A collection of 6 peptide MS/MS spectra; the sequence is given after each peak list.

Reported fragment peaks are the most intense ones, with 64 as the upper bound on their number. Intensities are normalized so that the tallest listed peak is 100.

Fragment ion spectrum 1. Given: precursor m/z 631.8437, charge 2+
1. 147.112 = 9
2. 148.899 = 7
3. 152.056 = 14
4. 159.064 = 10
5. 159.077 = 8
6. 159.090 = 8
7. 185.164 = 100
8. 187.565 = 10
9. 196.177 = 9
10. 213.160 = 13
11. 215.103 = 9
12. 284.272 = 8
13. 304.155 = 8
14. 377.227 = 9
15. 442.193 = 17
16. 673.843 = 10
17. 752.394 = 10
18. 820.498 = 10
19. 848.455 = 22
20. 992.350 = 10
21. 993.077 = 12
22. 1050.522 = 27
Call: VLSDPFQVVMK
Confidence in the match: 90%
Matched intensity: 53% | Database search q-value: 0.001
Peak identities: 147.11 is y1 | 185.16 is a2 | 213.16 is b2 | 377.23 is y3 | 848.46 is y7 | 1050.52 is y9

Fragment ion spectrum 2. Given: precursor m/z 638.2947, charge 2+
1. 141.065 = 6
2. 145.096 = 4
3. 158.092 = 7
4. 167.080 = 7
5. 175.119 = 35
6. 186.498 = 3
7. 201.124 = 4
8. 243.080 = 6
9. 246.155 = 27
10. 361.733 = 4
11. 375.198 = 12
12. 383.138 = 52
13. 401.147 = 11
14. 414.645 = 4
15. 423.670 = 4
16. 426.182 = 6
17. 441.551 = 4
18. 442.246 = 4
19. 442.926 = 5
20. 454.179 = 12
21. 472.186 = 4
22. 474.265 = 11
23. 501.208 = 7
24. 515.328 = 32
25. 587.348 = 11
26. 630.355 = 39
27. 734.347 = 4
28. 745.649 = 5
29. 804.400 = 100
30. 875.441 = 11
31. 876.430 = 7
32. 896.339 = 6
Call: [Gln->pyro-Glu]-QMGTAGC[Carbamidomethyl]LVEAR
Confidence in the match: 99%
Matched intensity: 66% | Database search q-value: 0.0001
Peak identities: 158.09 is y1-NH3 | 175.12 is y1 | 243.08 is b2 | 246.16 is y2 | 375.20 is y3 | 383.14 is b4-H2O | 401.15 is b4 | 454.18 is b5-H2O | 472.19 is b5 | 474.27 is y4 | 587.35 is y5 | 804.40 is y7 | 875.44 is y8

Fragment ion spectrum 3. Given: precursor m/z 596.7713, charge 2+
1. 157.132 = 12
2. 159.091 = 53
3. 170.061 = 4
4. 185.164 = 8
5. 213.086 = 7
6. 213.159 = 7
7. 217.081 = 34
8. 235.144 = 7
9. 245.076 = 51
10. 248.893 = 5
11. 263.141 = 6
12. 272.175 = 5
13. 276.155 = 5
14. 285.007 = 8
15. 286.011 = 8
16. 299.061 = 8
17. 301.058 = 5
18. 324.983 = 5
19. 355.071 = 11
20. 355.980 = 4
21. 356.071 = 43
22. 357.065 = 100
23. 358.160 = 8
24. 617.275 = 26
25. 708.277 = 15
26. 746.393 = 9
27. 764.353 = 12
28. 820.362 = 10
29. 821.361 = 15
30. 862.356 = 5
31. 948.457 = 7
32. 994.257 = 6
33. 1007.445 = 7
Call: DELAFPDEEK
Confidence in the match: 99%
Matched intensity: 26% | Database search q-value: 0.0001
Peak identities: 217.08 is a2 | 245.08 is b2 | 276.16 is y2 | 358.16 is b3 | 617.28 is y5 | 948.46 is y8

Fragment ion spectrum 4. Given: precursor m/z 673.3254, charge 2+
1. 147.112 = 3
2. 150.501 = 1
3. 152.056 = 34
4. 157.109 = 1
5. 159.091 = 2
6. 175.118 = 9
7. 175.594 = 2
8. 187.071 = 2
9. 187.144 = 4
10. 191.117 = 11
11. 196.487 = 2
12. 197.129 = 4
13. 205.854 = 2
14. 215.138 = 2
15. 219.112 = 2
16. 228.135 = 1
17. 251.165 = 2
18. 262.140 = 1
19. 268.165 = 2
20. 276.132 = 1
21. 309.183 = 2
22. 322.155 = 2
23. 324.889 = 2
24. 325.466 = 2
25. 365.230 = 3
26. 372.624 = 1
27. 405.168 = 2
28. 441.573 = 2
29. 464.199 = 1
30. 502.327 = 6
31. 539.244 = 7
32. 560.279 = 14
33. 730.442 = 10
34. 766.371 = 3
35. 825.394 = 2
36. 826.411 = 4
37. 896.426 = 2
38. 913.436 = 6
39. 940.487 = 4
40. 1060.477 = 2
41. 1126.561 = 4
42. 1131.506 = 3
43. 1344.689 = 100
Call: LTAM[Oxidation]FNIYNDK
Confidence in the match: 90%
Matched intensity: 14% | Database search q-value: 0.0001
Peak identities: 147.11 is y1 | 187.14 is a2 | 197.13 is b2-H2O | 215.14 is b2 | 262.14 is y2 | 268.17 is b3-H2O | 539.24 is y4 | 766.37 is y6 | 896.43 is y7-NH3 | 913.44 is y7 | 1060.48 is y8 | 1131.51 is y9

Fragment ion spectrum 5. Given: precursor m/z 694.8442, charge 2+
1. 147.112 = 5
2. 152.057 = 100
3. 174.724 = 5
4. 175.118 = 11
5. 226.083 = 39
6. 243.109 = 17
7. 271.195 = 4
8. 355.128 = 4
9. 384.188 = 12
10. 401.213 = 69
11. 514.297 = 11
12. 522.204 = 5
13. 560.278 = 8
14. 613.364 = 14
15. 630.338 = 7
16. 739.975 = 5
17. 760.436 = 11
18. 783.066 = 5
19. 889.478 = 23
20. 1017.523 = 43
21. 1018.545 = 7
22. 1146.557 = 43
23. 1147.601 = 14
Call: NQEGAEFVIPER
Confidence in the match: 99%
Matched intensity: 64% | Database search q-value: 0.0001
Peak identities: 175.12 is y1 | 226.08 is b2-NH3 | 243.11 is b2 | 355.13 is b3-NH3 | 384.19 is y3-NH3 | 401.21 is y3 | 514.30 is y4 | 613.36 is y5 | 760.44 is y6 | 889.48 is y7 | 1017.52 is y9 | 1146.56 is y10

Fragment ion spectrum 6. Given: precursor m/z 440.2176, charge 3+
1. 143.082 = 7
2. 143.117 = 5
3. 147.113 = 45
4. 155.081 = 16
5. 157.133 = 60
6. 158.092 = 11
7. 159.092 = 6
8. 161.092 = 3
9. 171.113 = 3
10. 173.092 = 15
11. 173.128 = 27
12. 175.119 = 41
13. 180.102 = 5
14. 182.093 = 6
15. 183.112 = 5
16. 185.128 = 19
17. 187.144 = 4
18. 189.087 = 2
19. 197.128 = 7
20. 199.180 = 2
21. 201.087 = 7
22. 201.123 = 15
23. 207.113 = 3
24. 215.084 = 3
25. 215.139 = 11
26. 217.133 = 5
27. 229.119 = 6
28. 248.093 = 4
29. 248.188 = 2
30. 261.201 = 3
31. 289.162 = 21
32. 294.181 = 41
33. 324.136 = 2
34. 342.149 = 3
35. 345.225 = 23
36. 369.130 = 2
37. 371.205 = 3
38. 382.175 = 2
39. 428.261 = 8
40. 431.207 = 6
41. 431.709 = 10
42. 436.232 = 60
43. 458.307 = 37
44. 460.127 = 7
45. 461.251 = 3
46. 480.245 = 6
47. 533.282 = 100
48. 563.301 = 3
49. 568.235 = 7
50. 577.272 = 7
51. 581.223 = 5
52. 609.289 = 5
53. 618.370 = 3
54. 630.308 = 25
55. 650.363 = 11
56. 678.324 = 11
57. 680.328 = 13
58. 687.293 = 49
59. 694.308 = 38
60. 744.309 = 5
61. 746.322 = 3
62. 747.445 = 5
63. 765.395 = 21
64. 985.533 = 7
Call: KVNDDDVPFGGR
Confidence in the match: 99%
Matched intensity: 33% | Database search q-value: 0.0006
Peak identities: 158.09 is y1-NH3 | 175.12 is y1 | 289.16 is y3 | 431.71 is y8 2+ | 436.23 is y4 | 460.13 is internal NDDD | 533.28 is y5 | 687.29 is b6

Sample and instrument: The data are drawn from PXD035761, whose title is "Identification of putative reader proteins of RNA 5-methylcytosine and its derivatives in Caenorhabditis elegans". Sample from Caenorhabditis elegans. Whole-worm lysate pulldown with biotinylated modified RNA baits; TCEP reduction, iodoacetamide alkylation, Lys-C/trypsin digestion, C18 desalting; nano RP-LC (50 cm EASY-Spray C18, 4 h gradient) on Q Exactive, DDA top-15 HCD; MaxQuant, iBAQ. Digestion enzyme: trypsin. Recorded on Q Exactive. The software merged each recognised isotope cluster into one peak at charge 1.